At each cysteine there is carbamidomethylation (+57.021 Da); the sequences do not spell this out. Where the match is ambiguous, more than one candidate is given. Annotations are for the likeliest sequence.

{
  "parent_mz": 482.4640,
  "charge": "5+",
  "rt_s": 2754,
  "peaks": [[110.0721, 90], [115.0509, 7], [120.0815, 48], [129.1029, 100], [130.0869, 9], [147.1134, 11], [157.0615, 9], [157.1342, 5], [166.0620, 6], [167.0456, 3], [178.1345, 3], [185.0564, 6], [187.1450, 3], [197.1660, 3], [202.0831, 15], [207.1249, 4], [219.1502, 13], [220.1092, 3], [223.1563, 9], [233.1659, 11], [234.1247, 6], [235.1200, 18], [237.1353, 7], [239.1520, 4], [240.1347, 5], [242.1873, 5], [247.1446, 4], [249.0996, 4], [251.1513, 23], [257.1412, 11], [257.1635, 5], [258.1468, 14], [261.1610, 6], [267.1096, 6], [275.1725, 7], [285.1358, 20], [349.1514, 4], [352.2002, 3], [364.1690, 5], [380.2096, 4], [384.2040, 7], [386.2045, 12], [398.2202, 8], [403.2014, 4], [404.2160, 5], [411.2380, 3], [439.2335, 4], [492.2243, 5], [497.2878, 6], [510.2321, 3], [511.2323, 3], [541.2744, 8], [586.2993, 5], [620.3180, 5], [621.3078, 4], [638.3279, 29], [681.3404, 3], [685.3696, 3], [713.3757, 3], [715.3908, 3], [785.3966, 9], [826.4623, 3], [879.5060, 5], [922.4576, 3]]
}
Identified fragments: 110.0721 Imm-H; 120.0815 Imm-F; 129.1029 y1-18; 130.0869 y1-17; 147.1134 y1; 242.1873 b2; 257.1635 y2-18; 258.1468 y2-17; 275.1725 y2; 349.1514 internal SNF; 352.2002 internal TLH; 384.2040 internal FVH; 386.2045 y3-18; 398.2202 internal HLF; 404.2160 y3; 439.2335 internal STLH; 492.2243 internal PHEQ; 497.2878 internal FVHL; 511.2323 internal FPHE; 541.2744 y4; 620.3180 y5-18; 621.3078 y5-17; 638.3279 y5; 785.3966 y6; 826.4623 b7; 922.4576 y7
Peptide call: LKSNFVHLFVSTLHFPHEQK (confidence 0.90)
Elemental formula: C114H170N30O28
Precursor mass error: +1.5 ppm
Bond coverage: 9 of 19
Protein: Torsin-1B (TOR1B, O14657)
Residues: 131-150
Measured neutral mass: 2407.284 Da
Order not shown by the fragments: L1-K2, S3-H7, L8-L13

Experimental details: The sample was prepared from Homo sapiens. Ion dissociation was performed by HCD.